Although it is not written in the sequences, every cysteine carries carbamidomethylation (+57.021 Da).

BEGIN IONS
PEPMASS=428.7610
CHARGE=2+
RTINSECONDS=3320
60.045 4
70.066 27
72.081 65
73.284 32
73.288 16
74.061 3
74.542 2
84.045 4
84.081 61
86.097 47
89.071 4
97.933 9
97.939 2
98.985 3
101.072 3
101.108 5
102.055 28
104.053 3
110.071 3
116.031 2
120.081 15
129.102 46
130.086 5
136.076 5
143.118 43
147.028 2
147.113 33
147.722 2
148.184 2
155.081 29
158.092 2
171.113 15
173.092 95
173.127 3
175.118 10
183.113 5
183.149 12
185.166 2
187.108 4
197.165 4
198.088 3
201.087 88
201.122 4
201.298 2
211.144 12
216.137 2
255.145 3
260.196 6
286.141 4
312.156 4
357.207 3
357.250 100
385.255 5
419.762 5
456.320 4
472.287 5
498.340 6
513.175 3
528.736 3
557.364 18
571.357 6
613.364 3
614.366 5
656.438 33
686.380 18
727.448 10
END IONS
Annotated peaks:
70.066 imm(P)
72.081 imm(V)
74.061 imm(T)
84.045 imm(E-H2O)
84.081 imm(K-NH3)
86.097 imm(L/I)
101.108 imm(K)
102.055 imm(E)
129.102 y1-H2O
130.086 y1-NH3
147.113 y1
173.092 a2
173.127 int. VT-CO
183.113 int. VT-H2O
183.149 int. PI-CO
201.087 b2
201.122 int. VT
211.144 int. PI
260.196 y2
357.250 y3
456.320 y4
557.364 y5
656.438 y6
Sequence: AEVTVPIK - 0.99
Elemental formula: C39H69N9O12 | Precursor mass error: +1.0 ppm | Cleavages seen: 6 of 7 | Protein's organism: Nematostella vectensis

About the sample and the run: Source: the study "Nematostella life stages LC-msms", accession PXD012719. The sample is from Nematostella vectensis. Enzyme used for proteolysis: trypsin. Acquisition: HCD on Q Exactive.